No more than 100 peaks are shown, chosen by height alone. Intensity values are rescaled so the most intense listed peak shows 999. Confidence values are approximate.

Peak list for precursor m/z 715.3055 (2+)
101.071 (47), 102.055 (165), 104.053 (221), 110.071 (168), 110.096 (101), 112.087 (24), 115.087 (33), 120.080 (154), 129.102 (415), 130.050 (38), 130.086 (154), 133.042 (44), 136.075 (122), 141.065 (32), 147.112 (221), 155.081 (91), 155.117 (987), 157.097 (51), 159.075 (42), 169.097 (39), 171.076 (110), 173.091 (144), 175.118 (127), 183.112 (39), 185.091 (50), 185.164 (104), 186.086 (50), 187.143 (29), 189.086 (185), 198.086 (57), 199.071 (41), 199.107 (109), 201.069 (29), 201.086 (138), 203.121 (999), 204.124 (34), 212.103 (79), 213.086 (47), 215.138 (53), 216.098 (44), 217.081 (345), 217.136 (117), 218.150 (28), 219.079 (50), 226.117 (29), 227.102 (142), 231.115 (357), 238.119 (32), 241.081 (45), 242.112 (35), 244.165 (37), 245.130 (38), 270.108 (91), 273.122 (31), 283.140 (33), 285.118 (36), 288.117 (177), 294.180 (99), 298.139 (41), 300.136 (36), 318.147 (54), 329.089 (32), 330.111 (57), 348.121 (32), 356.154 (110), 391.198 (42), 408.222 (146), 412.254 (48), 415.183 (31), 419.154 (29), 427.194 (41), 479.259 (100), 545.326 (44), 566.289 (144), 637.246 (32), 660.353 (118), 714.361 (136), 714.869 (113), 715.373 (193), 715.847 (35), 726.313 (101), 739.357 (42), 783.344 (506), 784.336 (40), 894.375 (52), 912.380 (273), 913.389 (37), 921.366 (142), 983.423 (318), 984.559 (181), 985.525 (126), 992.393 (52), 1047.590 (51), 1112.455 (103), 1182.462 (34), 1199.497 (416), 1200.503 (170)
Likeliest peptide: VMSEAEGC[Carbamidomethyl]SANFK
Certainty: 0.99
Mods: carbamidomethylation on C8; Chemical formula: C58H92N16O22S2; Calculated monoisotopic mass: 1428.6014 Da; Share of listed intensity explained: 59%; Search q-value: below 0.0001; Organism: Phaeocystis antarctica; Residues the ladder does not order: V1-M2
Interpreted peaks: 102.06 is imm. E; 104.05 is imm. M; 120.08 is imm. F; 129.10 is y(1)-H2O; 130.09 is y(1)-NH3; 133.04 is imm. C(cam); 141.07 is int SA-H2O; 147.11 is y(1); 159.08 is int SA; 173.09 is int EA-CO; 186.09 is int AN; 189.09 is int SE-CO; 199.07 is int SE-H2O; 201.07 is int MS-H2O; 201.09 is int EA; 203.12 is a(2); 204.12 is a(2) isotope; 217.08 is int SE; 219.08 is int MS; 231.12 is b(2); 270.11 is int SEA-H2O; 288.12 is int SEA; 294.18 is y(2); 300.14 is b(3)-H2O; 318.15 is b(3); 330.11 is int MSE-H2O; 348.12 is int MSE; 391.20 is y(3)-NH3; 408.22 is y(3); 419.15 is int MSEA; 479.26 is y(4); 566.29 is y(5); 726.31 is y(6); 783.34 is y(7); 894.38 is y(8)-H2O; 912.38 is y(8); 913.39 is y(8) isotope; 983.42 is y(9); 1112.46 is y(10); 1182.46 is y(11)-NH3; 1199.50 is y(11); 1200.50 is y(11) isotope

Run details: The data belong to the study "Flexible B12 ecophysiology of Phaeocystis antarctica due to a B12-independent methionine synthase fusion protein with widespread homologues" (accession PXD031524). Material from Phaeocystis antarctica was analysed. Digestion: trypsin. The instrument was Q Exactive.